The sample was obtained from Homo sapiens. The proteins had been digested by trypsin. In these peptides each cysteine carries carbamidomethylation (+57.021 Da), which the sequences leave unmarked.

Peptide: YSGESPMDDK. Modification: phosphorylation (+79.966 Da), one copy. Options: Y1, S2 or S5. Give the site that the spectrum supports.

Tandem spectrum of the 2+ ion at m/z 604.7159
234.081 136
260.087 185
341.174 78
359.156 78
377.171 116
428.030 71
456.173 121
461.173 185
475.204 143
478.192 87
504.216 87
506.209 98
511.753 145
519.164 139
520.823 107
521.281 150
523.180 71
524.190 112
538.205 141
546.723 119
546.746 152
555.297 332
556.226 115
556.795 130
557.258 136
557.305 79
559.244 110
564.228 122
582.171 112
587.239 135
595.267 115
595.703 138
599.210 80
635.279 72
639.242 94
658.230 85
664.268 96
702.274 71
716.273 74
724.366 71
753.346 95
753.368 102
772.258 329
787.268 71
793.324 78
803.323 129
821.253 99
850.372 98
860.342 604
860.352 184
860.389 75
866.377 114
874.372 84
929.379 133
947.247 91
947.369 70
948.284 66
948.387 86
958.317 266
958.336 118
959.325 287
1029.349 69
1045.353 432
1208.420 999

Judged by y6+ at 772.258 and y8+ at 958.317, the fit is to S5 and not to S2. The ion evidence from y6+ at 772.258, y8+ at 958.317 and y9+ at 1045.353 matches a modified S5 and not a modification on Y1. The site is S5, that is, YSGES(ph)PMDDK.

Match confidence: 99%
Assignments: 377.171 -> y3+; 772.258 -> y6+; 958.317 -> y8+; 1045.353 -> y9+; 523.180 -> y9++; 359.156 -> y3-H2O+; 803.323 -> y7-H3PO4+; 860.342 -> y8-H3PO4+; 947.369 -> y9-H3PO4+; 595.703 -> parent-H2O++; 1208.420 -> parent+; 959.325 -> y8+ isotope